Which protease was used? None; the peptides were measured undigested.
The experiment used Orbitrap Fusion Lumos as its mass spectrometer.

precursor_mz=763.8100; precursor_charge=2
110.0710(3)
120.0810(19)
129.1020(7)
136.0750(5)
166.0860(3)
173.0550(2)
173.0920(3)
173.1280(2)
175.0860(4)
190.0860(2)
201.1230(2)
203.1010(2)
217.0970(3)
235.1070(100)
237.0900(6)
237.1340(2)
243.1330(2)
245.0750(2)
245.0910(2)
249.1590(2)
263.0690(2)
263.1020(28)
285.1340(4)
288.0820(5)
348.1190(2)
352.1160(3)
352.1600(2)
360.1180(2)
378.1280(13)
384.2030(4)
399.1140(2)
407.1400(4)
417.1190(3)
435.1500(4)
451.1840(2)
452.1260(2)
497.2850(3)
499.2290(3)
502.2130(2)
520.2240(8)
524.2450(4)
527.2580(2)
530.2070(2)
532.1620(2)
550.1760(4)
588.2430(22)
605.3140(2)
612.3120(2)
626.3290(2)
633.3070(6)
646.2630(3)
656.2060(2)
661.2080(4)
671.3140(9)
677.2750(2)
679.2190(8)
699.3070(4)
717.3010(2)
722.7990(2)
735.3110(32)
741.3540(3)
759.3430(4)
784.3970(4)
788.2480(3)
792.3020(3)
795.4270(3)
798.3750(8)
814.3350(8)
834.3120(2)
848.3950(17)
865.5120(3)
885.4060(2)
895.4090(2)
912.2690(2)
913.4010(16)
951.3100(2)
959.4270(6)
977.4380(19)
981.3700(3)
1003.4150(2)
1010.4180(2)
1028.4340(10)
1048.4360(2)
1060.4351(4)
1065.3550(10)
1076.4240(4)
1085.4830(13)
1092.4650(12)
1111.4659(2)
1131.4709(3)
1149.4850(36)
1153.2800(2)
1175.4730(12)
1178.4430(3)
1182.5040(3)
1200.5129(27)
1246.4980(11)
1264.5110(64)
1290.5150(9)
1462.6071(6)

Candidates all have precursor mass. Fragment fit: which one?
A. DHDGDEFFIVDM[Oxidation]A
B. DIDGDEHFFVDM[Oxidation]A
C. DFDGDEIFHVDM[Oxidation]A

The peptide is DFDGDEIFHVDM[Oxidation]A (C). The number of matched b and y ions is 6 for A, 6 for B and 18 for C.

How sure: 99%
What each peak is:
237.0900: y2
352.1160: y3
451.1840: y4
588.2430: y5
735.3110: y6
848.3950: y7
977.4380: y8
1092.4650: y9
1149.4850: y10
1264.5110: y11
263.1020: b2
378.1280: b3
435.1500: b4
550.1760: b5
679.2190: b6
792.3020: b7
1076.4240: b9
1290.5150: b11
173.0920: y2-CH4SO
524.2450: y5-CH4SO
671.3140: y6-CH4SO
717.3010: y6-H2O
784.3970: y7-CH4SO
959.4270: y8-H2O
1085.4830: y10-CH4SO
1131.4709: y10-H2O
1200.5129: y11-CH4SO
1246.4980: y11-H2O
245.0910: b2-H2O
360.1180: b3-H2O
532.1620: b5-H2O
661.2080: b6-H2O
235.1070: a2
1048.4360: a9
173.0550: DG internal
237.1340: HV internal
243.1330: EI internal
245.0750: DE internal
263.0690: DM[Oxidation] internal
285.1340: FH internal
288.0820: DGD internal
352.1600: HVD internal
384.2030: FHV internal
497.2850: IFHV internal
499.2290: FHVD internal
527.2580: EIFH internal
110.0710: immonium H
120.0810: immonium F